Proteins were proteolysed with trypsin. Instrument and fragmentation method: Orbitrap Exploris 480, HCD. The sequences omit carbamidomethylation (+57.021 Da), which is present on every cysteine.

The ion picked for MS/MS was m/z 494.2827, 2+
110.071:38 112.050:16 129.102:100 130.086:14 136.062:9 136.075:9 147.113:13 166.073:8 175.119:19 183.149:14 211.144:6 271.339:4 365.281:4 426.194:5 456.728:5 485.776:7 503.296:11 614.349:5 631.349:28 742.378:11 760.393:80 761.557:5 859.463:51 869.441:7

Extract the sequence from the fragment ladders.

Neutral precursor mass: 986.551 Da, from m/z 494.2827 at charge 2+.

y ladder, read from the C-terminal end, beginning with water plus a proton (19.018):
y1 175.119: +156.101 = R
y? 503.296: +328.177 = a stretch of undetermined residues
y? 631.349: +128.053 = Q
y? 760.393: +129.044 = E
y? 859.463: +99.070 = V
Whole peptide (MH+) minus the last y ion: 128.10 = K

The steps fix KVEQ(328.177 Da)R, where a mass stands for residues that they leave open.

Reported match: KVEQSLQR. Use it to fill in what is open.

Gap 328.177 -> SLQ (328.175)
The peptide's calculated mass is 986.551 Da.

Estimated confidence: confident
Annotated peaks: 175.119: y1 | 503.296: y4 | 631.349: y5 | 760.393: y6 | 859.463: y7 | 742.378: y6-H2O | 211.144: b2-NH3 | 485.776: parent-NH3 2+